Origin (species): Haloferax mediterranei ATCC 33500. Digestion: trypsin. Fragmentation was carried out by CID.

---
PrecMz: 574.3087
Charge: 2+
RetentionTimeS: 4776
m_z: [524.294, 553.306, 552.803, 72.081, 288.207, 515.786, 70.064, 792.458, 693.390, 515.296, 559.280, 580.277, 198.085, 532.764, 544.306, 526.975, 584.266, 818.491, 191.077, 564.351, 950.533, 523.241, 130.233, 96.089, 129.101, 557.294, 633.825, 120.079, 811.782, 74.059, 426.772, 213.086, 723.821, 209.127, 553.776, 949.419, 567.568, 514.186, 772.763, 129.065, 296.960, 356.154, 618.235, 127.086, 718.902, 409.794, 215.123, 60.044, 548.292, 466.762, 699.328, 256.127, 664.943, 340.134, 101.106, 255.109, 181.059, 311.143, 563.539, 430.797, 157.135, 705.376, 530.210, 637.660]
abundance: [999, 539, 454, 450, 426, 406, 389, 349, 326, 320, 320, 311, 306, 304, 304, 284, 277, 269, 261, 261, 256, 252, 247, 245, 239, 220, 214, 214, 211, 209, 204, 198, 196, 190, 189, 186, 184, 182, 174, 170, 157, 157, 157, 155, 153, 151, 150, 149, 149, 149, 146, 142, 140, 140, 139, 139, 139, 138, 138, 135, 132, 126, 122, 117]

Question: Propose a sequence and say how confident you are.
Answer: [Carbamyl]-GPGTVEYLLR, 90%

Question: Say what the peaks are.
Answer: y9^2+ at 524.294, immonium V at 72.081, y2 at 288.207, y9-NH3^2+ at 515.786, immonium P at 70.064, y6 at 792.458, y5 at 693.390, y9-H2O^2+ at 515.296, b2 at 198.085, b6 at 584.266, y4 at 564.351, y8 at 950.533, immonium T at 74.059, b4 at 356.154, y8-H2O^2+ at 466.762, internal-PGT at 256.127, b3 at 255.109

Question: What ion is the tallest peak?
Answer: The annotation at m/z 524.294 is y9^2+, which stands for the last 9 residues (PGTVEYLLR), charge 2+.